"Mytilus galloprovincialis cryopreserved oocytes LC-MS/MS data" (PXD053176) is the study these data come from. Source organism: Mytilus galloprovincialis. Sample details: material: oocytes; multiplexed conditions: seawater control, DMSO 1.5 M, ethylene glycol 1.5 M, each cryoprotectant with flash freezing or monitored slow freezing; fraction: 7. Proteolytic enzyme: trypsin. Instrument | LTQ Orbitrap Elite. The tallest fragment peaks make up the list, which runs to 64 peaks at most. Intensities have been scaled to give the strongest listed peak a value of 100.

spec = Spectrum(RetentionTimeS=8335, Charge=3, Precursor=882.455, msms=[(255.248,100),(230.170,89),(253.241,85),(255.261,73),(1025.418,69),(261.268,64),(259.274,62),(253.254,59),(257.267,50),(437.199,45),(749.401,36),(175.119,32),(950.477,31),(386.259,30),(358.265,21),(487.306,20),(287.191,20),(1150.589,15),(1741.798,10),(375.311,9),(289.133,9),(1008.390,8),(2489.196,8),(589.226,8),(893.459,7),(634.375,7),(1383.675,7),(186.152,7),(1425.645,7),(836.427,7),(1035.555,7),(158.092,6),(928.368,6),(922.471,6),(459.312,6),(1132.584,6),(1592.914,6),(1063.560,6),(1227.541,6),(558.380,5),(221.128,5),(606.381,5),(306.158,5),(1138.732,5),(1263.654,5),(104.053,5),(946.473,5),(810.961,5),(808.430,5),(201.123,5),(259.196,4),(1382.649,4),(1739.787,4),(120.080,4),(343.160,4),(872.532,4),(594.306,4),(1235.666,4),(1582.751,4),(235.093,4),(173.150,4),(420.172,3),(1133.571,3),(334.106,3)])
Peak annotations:
y(1) +R	175.119
y(2) +M	306.158
y(3) +M	437.199
y(8)	928.368
y(9) +P	1025.418
b(1) +(tmt)-G	287.191
b(2) +V	386.259
b(3) +T	487.306
b(4) +F	634.375
b(5) +D	749.401
b(6) +S	836.427
b(7) +G	893.459
b(8) +G	950.477
b(9) +I	1063.560
b(10) +S	1150.589
y(1)-NH3	158.092
y(2)-NH3	289.133
y(3)-NH3	420.172
y(9)-NH3	1008.390
b(10)-H2O	1132.584
a(1)	259.196
a(2)	358.265
a(3)	459.312
a(4)	606.381
internal-SMD	334.106
internal-PSAS	343.160
internal-SIK(tmt)	558.380
internal-PSASMD	589.226
Imm-M	104.053
Imm-F	120.080
cleaved tag	230.170
Assignment: (tmt)-GVTFDSGGISIK(tmt)PSASMDMMR, probability 99%
Chemical formula: C107[13C]8H191N27[15N]2O35S3 | Explained intensity: 45% | Cleavages seen: 15 of 20 | Protein: Cytosol aminopeptidase (MGAL_10B092340A, A0A8B6DRY9) | Protein's organism: Mytilus galloprovincialis | Residues the ladder does not order: I11-K12, S14-D18